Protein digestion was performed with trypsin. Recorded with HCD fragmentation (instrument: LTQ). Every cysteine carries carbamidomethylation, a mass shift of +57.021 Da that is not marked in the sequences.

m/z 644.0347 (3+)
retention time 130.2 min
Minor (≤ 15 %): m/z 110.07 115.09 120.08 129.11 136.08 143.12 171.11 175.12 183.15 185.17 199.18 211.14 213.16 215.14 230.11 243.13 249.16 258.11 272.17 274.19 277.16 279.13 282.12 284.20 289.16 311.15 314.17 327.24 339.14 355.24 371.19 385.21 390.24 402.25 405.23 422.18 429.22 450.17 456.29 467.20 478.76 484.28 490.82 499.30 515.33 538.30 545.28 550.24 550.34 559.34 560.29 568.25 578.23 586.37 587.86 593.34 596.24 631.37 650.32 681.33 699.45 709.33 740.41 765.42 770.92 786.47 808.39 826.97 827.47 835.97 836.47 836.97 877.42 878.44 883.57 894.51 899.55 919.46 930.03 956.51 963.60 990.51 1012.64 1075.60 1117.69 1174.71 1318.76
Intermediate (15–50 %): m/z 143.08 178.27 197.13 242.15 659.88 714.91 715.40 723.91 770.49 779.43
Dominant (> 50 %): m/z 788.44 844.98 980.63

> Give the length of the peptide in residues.
Length: 19 residues.

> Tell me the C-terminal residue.
R (arginine).

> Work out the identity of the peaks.
175.12 y1+ +R | 289.16 y2+ +N | 402.25 y3+ +L | 515.33 y4+ +I | 586.37 y5+ +A | 699.45 y6+ +L | 770.49 y7+ +A | 883.57 y8+ +L | 980.63 y9+ +P | 490.82 y9++ | 1117.69 y10+ +H | 559.34 y10++ | 1174.71 y11+ +G | 587.86 y11++ | 631.37 y12++ +S | 1318.76 y13+ +G | 659.88 y13++ | 723.91 y14++ +Q | 788.44 y15++ +E | 844.98 y16++ +L | 894.51 y17++ +V | 930.03 y18++ +A | 143.08 b2+ +AA | 242.15 b3+ +V | 355.24 b4+ +L | 484.28 b5+ +E | 963.60 y9-NH3+ | 714.91 y14-H2O++ | 715.40 y14-NH3++ | 779.43 y15-H2O++ | 835.97 y16-H2O++ | 836.47 y16-NH3++ | 115.09 a2+ | 327.24 a4+ | 456.29 a5+ | 143.12 internal AV-CO | 171.11 internal AV | 183.15 internal PL-CO | 185.17 internal VL-CO | 211.14 internal PL | 213.16 internal VL | 215.14 internal LE-CO | 230.11 internal EQ-CO | 243.13 internal LE | 258.11 internal EQ | 282.12 internal SGH | 284.20 internal AVL | 339.14 internal GSGH | 371.19 internal LEQ | 405.23 internal GHPL | 110.07 imm. H | 836.97 y16-NH3++ 13C

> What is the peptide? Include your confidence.
#1 AAVLEQGSGHPLALAILNR [firm, 99%]

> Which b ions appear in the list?
b2, b3, b4 and b5.

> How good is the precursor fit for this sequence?
Computed m/z 644.0338, giving +1.4 ppm error.

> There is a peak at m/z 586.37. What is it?
That's y5+ at m/z 586.37, in other words the last 5 residues (AILNR), charge 1+.